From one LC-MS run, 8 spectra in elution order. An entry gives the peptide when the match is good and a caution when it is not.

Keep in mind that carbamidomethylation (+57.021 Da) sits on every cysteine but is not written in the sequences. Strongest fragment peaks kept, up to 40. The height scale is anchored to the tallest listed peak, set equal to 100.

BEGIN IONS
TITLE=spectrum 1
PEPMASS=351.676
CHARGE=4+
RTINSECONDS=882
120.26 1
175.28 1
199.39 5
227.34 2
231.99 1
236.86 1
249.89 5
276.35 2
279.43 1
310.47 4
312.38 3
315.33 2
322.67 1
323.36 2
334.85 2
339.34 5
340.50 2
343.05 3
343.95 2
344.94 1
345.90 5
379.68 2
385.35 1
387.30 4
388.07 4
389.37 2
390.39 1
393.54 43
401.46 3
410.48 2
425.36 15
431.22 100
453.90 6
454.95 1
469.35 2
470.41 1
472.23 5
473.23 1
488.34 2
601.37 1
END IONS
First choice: LLRDSEAFCHR
ID confidence: 99%
Interpreted peaks: y2+ = 312.38, y3+ = 472.23, y5++ = 345.90, y6++ = 410.48, y7++ = 453.90, y10+++ = 431.22, b2+ = 227.34, b4++ = 249.89, a2+ = 199.39, b7++ or y9+++ = 393.54, y10-H2O+++ or y10-NH3+++ = 425.36, y3+ isotope = 473.23

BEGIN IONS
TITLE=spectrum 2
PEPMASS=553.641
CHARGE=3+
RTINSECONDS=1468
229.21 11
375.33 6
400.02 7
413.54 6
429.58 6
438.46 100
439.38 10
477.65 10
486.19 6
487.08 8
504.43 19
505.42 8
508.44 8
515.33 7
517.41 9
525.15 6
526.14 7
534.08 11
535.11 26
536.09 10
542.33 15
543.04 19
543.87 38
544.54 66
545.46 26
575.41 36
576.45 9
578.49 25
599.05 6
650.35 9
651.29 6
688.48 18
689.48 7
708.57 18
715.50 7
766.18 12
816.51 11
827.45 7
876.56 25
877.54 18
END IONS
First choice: KEKESLQQLAEVTR
ID confidence: 99%
Interpreted peaks: y3+ = 375.33, y4+ = 504.43, y5+ = 575.41, y6+ = 688.48, y7+ = 816.51, y13++ = 766.18, b4+ = 515.33, b6+ = 715.50, b9++ = 543.04, b10++ = 578.49, y7-H2O++ = 400.02, b7-H2O++ = 413.54, b9-H2O++ = 534.08, y4+ isotope = 505.42, y5+ isotope = 576.45, y6+ isotope = 689.48

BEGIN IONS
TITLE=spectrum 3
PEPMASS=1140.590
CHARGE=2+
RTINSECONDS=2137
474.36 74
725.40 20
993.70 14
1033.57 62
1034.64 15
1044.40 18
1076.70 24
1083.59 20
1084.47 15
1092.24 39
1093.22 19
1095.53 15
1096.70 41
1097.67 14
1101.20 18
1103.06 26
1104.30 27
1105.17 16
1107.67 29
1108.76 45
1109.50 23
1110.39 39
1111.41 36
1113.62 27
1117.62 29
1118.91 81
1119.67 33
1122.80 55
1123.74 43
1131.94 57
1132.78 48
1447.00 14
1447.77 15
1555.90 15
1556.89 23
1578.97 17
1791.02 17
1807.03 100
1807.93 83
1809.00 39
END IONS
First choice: RGAGTPGQPGQVSQQELDTVVR
ID confidence: 60%
Interpreted peaks: y4+ = 474.36, y14+ = 1555.90, b8+ = 725.40, b16+ = 1578.97, b18+ = 1807.03, parent-H2O++ = 1131.94, b18+ isotope = 1807.93

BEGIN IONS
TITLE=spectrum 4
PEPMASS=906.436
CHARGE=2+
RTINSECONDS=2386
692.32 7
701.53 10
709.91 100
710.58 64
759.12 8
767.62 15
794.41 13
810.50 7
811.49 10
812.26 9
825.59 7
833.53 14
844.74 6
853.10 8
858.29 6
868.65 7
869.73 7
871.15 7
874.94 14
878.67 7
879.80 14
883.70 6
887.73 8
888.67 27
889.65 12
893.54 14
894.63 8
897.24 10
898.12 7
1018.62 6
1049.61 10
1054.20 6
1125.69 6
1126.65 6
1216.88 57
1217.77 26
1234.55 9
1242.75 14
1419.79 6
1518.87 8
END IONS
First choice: MFDPSGQGVVNKEEFK
ID confidence: 99%
Interpreted peaks: y6+ = 794.41, y7+ = 893.54, y9+ = 1049.61, y11+ = 1234.55, y13++ = 709.91, y14++ = 767.62, b10+ = 1018.62, b14+ = 1518.87, b15++ = 833.53, b12-H2O+ = 1242.75, parent-H2O++ = 897.24, y7+ isotope = 894.63

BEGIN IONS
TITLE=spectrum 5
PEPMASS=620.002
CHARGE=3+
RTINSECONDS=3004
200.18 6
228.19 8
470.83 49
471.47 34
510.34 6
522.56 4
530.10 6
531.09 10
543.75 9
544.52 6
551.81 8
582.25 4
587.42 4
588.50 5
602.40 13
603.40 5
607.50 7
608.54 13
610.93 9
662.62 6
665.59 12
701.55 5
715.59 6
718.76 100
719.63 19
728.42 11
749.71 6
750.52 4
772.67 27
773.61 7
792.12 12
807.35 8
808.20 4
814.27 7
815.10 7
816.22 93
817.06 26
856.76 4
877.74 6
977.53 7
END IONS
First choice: NLSDVATKQEGLENVLK
ID confidence: 99%
Interpreted peaks: y5+ = 602.40, y12++ = 665.59, y15++ = 816.22, b2+ = 228.19, b7+ = 701.55, b10++ = 543.75, b16++ = 856.76, a2+ = 200.18, y14++ or y7+ = 772.67, y5+ isotope = 603.40

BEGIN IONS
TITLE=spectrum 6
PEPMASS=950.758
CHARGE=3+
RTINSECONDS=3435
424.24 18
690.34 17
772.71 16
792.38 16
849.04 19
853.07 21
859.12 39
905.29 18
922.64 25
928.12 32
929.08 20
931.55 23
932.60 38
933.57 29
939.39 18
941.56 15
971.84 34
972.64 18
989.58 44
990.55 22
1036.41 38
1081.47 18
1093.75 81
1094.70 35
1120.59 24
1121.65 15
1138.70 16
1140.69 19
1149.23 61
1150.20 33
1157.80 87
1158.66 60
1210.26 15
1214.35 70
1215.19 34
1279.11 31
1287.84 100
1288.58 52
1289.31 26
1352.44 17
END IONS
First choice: FEFIQDESGTGDKEFMGNQDNNSLK
ID confidence: 99%
Interpreted peaks: y6+ = 690.34, y8+ = 932.60, y9+ = 989.58, y10+ = 1120.59, y15++ = 849.04, y17++ = 928.12, y18++ = 971.84, y19++ = 1036.41, y20++ = 1093.75, y21++ = 1157.80, y22++ = 1214.35, y23++ = 1287.84, y23+++ = 859.12, y24++ = 1352.44, b3+ = 424.24, b14++ = 792.38, b16++ = 931.55, b20++ = 1138.70, b16-H2O++ = 922.64, y8+ isotope = 933.57, y9+ isotope = 990.55, y10+ isotope = 1121.65

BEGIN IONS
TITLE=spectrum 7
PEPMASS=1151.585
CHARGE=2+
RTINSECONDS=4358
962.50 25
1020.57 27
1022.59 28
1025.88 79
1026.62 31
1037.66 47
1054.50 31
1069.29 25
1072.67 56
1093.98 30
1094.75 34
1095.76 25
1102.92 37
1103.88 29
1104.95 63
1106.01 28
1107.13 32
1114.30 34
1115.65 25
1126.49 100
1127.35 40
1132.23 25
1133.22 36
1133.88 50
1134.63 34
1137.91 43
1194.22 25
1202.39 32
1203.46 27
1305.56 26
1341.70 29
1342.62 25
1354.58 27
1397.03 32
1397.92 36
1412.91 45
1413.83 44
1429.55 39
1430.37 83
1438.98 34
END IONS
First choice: IDATSASMLASKFDVSGYPTIK
ID confidence: 90%
Interpreted peaks: y10+ = 1126.49, y12+ = 1341.70, y13+ = 1412.91, y20++ = 1037.66, b14+ = 1438.98, y10+ isotope = 1127.35, y12+ isotope = 1342.62, y13+ isotope = 1413.83

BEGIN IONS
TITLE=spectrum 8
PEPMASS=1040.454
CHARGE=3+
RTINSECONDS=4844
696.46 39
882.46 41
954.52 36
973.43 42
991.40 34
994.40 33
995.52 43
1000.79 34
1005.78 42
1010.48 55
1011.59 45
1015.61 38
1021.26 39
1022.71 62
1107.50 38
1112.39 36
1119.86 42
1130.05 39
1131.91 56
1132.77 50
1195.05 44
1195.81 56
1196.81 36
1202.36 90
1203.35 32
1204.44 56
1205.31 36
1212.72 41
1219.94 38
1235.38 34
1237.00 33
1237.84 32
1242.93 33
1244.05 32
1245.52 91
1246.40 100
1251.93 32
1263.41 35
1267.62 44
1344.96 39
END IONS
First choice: ETWDDRWINDVEDSYGQQWTYEQR
ID confidence: 90%
Interpreted peaks: y5+ = 696.46, y6+ = 882.46, y7+ = 1010.48, y9+ = 1195.81, y19++ = 1237.00, b16++ = 991.40, b18++ = 1119.86, b19++ = 1212.72, b20++ = 1263.41, b21++ = 1344.96, y7+ isotope = 1011.59, y9+ isotope = 1196.81

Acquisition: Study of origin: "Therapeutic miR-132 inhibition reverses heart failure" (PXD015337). Organism: Rattus norvegicus. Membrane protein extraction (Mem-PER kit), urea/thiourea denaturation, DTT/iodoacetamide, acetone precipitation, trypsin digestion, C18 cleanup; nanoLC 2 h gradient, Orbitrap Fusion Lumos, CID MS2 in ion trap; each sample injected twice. Experimental condition: material: neonatal rat cardiomyocytes, membrane protein fraction. Proteolysis: trypsin. Run on Orbitrap Fusion Lumos. Fragment masses are of low resolution, good to about 0.5 m/z.